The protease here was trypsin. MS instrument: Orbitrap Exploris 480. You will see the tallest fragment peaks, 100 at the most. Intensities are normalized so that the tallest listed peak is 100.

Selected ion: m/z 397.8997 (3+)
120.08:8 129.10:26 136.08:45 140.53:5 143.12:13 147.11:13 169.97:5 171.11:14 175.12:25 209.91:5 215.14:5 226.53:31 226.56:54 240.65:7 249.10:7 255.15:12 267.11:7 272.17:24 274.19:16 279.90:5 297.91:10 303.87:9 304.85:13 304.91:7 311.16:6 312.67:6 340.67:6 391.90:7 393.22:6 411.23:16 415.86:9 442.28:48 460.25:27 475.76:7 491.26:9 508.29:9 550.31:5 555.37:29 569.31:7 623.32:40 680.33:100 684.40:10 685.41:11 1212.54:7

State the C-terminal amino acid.
Arginine, R.

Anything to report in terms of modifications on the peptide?
No reportable modification.

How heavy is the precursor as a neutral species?
A neutral mass of 1190.677 Da follows from (m/z − 1.00728) × 3.

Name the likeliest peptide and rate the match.
KLEHELGIPR (99%)

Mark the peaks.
{"y(1)": 175.12, "y(2)-NH3": 255.15, "y(2)": 272.17, "prec-H2O 3+": 391.90, "y(7) 2+": 411.23, "y(4)": 442.28, "y(8) 2+": 475.76, "b(4)-NH3": 491.26, "b(4)": 508.29, "y(5)": 555.37, "y(6)": 684.40}

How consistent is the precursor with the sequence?
Expected m/z 397.8997; deviation +0.1 ppm.